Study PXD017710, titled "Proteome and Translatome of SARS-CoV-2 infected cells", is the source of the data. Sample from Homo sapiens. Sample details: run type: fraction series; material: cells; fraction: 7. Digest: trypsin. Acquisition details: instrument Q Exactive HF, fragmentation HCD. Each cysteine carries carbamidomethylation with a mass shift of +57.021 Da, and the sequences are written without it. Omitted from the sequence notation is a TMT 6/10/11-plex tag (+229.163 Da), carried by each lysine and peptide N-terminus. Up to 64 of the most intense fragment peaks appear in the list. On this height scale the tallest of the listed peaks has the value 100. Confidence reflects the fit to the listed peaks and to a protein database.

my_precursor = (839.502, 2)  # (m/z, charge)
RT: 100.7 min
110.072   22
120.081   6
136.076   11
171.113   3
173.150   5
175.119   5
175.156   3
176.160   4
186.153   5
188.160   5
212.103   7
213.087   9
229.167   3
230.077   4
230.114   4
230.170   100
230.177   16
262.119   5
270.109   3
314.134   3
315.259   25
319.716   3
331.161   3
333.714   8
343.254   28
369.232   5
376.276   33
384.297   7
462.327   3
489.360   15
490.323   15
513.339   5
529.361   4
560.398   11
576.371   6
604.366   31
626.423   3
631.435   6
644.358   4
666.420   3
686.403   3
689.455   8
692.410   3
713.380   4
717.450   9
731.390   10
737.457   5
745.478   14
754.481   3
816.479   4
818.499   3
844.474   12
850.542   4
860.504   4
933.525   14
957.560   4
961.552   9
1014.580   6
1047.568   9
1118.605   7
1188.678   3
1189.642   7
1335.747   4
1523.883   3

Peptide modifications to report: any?
No reportable modification.

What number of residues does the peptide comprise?
11 residues.

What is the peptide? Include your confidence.
#1 IFNITDNAAIK (high, 99%)

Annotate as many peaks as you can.
mz,ion
376.276,y1 +K
489.360,y2 +I
560.398,y3 +A
631.435,y4 +A
745.478,y5 +N
860.504,y6 +D
961.552,y7 +T
1188.678,y9 +NI
1335.747,y10 +F
343.254,b1 +I
490.323,b2 +F
604.366,b3 +N
717.450,b4 +I
818.499,b5 +T
933.525,b6 +D
1047.568,b7 +N
1118.605,b8 +A
1189.642,b9 +A
315.259,a1
462.327,a2
576.371,a3
689.455,a4
230.077,internal DN
262.119,internal FN
120.081,immonium F
230.170,whole tag

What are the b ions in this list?
b1, b2, b3, b4, b5, b6, b7, b8 and b9.

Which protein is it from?
Large ribosomal subunit protein uL3m (MRPL3, P09001), residues 178 to 188.

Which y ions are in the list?
y1, y2, y3, y4, y5, y6, y7, y9 and y10.

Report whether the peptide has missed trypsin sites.
No site was missed.